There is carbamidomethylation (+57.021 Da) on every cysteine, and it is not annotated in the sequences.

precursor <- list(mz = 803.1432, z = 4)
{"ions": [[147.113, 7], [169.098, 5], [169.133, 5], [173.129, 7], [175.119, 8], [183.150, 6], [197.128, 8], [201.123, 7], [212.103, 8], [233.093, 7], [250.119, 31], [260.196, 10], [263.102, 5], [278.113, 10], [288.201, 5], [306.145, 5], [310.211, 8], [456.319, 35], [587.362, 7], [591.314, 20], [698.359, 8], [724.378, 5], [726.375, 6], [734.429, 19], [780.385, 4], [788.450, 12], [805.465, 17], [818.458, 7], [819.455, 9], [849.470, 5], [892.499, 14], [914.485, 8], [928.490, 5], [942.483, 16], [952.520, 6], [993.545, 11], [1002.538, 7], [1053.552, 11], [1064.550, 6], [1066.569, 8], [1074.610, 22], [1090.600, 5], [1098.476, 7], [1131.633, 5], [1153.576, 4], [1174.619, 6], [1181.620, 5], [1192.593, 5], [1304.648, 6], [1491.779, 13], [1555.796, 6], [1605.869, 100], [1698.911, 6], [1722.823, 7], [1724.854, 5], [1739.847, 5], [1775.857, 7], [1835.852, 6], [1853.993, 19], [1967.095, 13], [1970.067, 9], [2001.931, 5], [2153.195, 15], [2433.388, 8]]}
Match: NYSEGLTVHTHIVSNSNFSETSAFMPVLK
Posterior probability: 90%
Mods: none
Molecular formula: C142H217N37O46S
Calculated mass: 3208.5499 Da
Mass error: -1.9 ppm
Matched intensity: 30%
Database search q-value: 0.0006
Residues whose order the peaks leave open: N1-Y2, S3-V13, S14-S16, N17-E20, P26-V27
Peak assignments:
- y4, 456.32
- a2, 250.12
- y6, 734.43
- y7, 805.47
- y8, 892.50
- y9, 993.55
- b2, 278.11
- y2, 260.20
- internal PVL, 310.21
- y1, 147.11
- b16-NH3, 1722.82
- y5, 587.36
- b17-H2O, 1835.85
- b13^2+, 726.38
- y11-NH3, 1192.59
- internal SAF, 306.15
- b16, 1739.85

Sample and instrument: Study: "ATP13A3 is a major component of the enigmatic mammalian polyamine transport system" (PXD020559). Sample: Cricetulus griseus. Membrane fractions solubilised with amphipol A8-35, reduced with DTT, alkylated with iodoacetamide, trypsin digested; label-free nano LC-MS/MS (uPAC column, Ultimate 3000) on a Q Exactive HF, HCD fragmentation, processed with MaxQuant. Sample conditions: strain: CHO cells; material: cells; extract: membrane fraction. Proteolysis: trypsin. Acquisition instrument: Q Exactive HF. Peaks come from MaxQuant's processed lists, in which most multiply charged fragments are given as 1+.